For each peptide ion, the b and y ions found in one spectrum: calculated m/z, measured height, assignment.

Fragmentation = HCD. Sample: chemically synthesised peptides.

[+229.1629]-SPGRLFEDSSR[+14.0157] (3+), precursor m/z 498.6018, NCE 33
189.1346 29 y1
276.1666 4 y2
314.1924 33 b4++
317.2022 23 b1
363.1987 71 y3
370.7345 4 b5++
377.6719 3 y6++
444.2687 8 b6++
471.2765 10 b3
478.2256 29 y4
508.7899 20 b7++
566.3034 100 b8++
589.3016 19 y10++
607.2682 33 y5
609.8195 12 b9++
653.3354 25 b10++
754.3366 19 y6
867.4207 13 y7

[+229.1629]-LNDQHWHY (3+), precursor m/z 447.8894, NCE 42
182.0812 14 y1
319.1401 25 y2
321.6428 3 y4++
343.2543 42 b1
419.2245 1 b5++
443.1855 6 y6++
457.2972 41 b2
505.2194 4 y3
572.3242 100 b3
700.3827 33 b4
837.4417 7 b5

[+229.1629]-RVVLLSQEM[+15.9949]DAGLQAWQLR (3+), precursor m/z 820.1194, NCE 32
175.1190 29 y1
288.2030 18 y2
349.2498 12 b4++
405.7918 18 b5++
416.2616 24 y3
449.3078 18 b6++
513.3371 47 b7++
577.8584 94 b8++
584.4081 6 b3
602.3409 41 y4
651.3761 24 b9++
673.3780 71 y5
697.4922 18 b4
708.8895 88 b10++
744.4081 29 b11++
772.9188 35 b12++
801.4366 82 y6
810.5763 24 b5
829.4609 18 b13++
893.4902 24 b14++
897.6083 12 b6
914.5207 24 y7
929.0087 12 b15++
971.5421 100 y8
1025.6669 12 b7
1042.5792 59 y9
1154.7095 12 b8
1157.6062 41 y10
1304.6416 12 y11

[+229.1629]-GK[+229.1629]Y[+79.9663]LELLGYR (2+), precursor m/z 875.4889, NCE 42
175.1190 100 y1
287.1917 21 b1
338.1823 12 y2
395.2037 40 y3
508.2878 25 y4
565.3066 50 b5++
621.3719 54 y5
621.8486 22 b6++
644.4496 14 b2
678.3906 11 b7++
706.9014 13 b8++
732.3967 8 y9++
750.4145 13 y6
788.4330 7 b9++
863.4985 9 y7
1000.5633 8 b4
1129.6058 18 b5
1575.8588 10 b9

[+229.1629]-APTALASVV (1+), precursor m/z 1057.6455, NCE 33
301.2073 100 b1
398.2601 7 b2
499.3078 27 b3
570.3448 85 b4
683.4290 88 b5
754.4661 71 b6
757.4454 12 y8
841.4981 62 b7
940.5665 23 b8

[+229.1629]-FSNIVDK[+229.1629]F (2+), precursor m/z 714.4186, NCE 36
377.2386 29 b1
464.2707 15 b2
523.3442 100 y2
526.3029 3 y7++
578.3136 40 b3
631.8791 17 b7++
638.3711 29 y3
691.3976 46 b4
737.4395 32 y4
790.4661 25 b5
850.5236 13 y5
905.4930 86 b6
964.5665 15 y6
1051.5985 42 y7

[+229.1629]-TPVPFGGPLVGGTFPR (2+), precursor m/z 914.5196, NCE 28
175.1190 2 y1
272.1717 4 y2
331.2179 100 b1
419.2401 2 y3
527.3391 54 b3
577.3093 1 y5
634.3307 7 y6
651.3537 26 y13++
733.3992 1 y7
749.4142 11 y15++
771.4603 4 b5
828.4817 2 b6
885.5032 3 b7
943.5359 3 y9
1000.5574 2 y10
1057.5789 5 y11
1095.6400 1 b9
1301.7001 20 y13
1497.8213 17 y15

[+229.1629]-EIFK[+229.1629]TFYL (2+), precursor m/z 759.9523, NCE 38
295.1652 10 y2
359.2128 100 b1
472.2969 46 b2
488.8152 38 b4++
539.3391 62 b5++
612.8733 86 b6++
619.3653 38 b3
694.4049 52 b7++
900.5392 20 y5
1047.6077 20 y6
1160.6917 24 y7

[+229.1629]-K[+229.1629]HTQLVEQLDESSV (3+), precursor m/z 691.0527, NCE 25
118.0863 8 y1
205.1183 48 y2
292.1503 15 y3
362.7471 2 b2++
413.2710 2 b3++
421.1929 3 y4
477.3003 7 b4++
533.8423 18 b5++
536.2198 2 y5
583.3765 45 b6++
587.4281 2 b1
647.8978 45 b7++
649.3039 1 y6
711.9271 100 b8++
768.4691 64 b9++
825.9826 84 b10++
890.5039 61 b11++
934.0199 25 b12++
977.5359 3 b13++
1165.7457 2 b6

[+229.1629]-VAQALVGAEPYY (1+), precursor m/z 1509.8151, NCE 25
329.2386 5 b1
345.1445 1 y2
400.2757 5 b2
442.1973 6 y3
528.3343 11 b3
571.2399 1 y4
599.3714 19 b4
712.4555 43 b5
798.3668 2 y7
811.5239 69 b6
868.5453 19 b7
939.5825 34 b8
1068.6251 100 b9
1165.6779 2 b10
1328.7412 5 b11

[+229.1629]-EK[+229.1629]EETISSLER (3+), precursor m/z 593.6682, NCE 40
175.1190 100 y1
304.1616 6 y2
358.7390 6 b2++
359.2128 18 b1
417.2456 4 y3
423.2603 17 b3++
487.7816 39 b4++
504.2776 9 y4
538.3054 61 b5++
591.3097 24 y5
594.8475 29 b6++
638.3635 43 b7++
681.8795 34 b8++
704.3937 14 y6
710.8959 15 y10++
738.4215 4 b9++
802.9428 27 b10++
805.4414 25 y7
845.5133 1 b3
934.4840 18 y8
974.5559 3 b4
1063.5266 12 y9
1075.6035 5 b5
1275.7196 2 b7

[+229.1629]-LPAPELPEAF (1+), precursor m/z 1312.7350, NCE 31
166.0863 1 y1
237.1234 1 y2
343.2543 89 b1
366.1660 1 y3
440.3070 17 b2
463.2187 50 y4
511.3441 77 b3
576.3028 13 y5
608.3969 2 b4
737.4395 100 b5
802.3981 27 y7
850.5236 78 b6
873.4352 3 y8
947.5764 2 b7
970.4880 26 y9
1076.6189 14 b8
1147.6560 10 b9

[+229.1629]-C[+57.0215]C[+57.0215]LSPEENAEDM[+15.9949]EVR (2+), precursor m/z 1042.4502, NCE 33
175.1190 39 y1
274.1874 51 y2
390.2009 44 b1
403.2299 8 y3
550.2315 49 b2
663.3156 59 b3
665.2923 9 y5
750.3476 100 b4
794.3349 1 y6
847.4004 2 b5
865.3720 3 y7
976.4429 19 b6
979.4149 8 y8
1105.4856 16 b7
1108.4575 4 y9
1219.5284 10 b8
1290.5656 7 b9
1334.5529 12 y11
1419.6082 8 b10
1421.5850 5 y12
1534.6689 22 y13

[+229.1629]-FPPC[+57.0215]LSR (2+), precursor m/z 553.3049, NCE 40
175.1190 68 y1
262.1510 7 y2
316.6629 5 y5++
365.1892 15 y6++
375.2350 7 y3
377.2386 100 b1
474.2914 14 b2
535.2657 4 y4
632.3185 20 y5
729.3712 98 y6
731.3748 25 b4
844.4589 4 b5